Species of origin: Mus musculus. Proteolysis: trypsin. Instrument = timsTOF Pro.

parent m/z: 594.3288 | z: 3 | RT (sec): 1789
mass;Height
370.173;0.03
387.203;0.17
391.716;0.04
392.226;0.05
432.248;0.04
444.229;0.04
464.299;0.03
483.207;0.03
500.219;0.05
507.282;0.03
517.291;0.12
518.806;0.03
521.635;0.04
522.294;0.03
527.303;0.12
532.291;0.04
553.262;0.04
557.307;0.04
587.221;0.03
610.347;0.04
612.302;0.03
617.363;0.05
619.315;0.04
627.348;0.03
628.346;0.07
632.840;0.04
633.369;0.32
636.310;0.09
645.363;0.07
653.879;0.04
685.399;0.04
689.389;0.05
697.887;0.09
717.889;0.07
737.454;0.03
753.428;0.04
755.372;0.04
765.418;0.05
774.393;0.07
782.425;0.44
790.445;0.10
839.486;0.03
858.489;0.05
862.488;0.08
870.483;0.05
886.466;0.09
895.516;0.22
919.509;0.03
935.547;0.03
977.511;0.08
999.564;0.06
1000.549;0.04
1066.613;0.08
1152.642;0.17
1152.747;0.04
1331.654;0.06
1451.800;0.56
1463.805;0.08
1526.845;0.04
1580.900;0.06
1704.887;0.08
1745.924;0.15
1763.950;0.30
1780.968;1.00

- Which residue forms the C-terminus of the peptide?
  K, that is, lysine.

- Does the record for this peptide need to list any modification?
  No.

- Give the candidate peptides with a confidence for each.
  - SNKGELSGLLHQLQEK (prob. 99%)

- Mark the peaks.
  b4-NH3 (370.173), b4 (387.203), y6++ (391.716), y4 (517.291), y14+++ (527.303), b6-NH3 (612.302), y5-H2O (627.348), y5-NH3 (628.346), b12++ (632.840), y11++ (633.369), y5 (645.363), b13++ (689.389), y12++ (697.887), y13-NH3++ (717.889), b14++ (753.428), b8-H2O (755.372), y6 (782.425), y14++ (790.445), b9 (886.466), y7 (895.516), b10 (999.564), y10 (1152.642), y13 (1451.800), p (1780.968)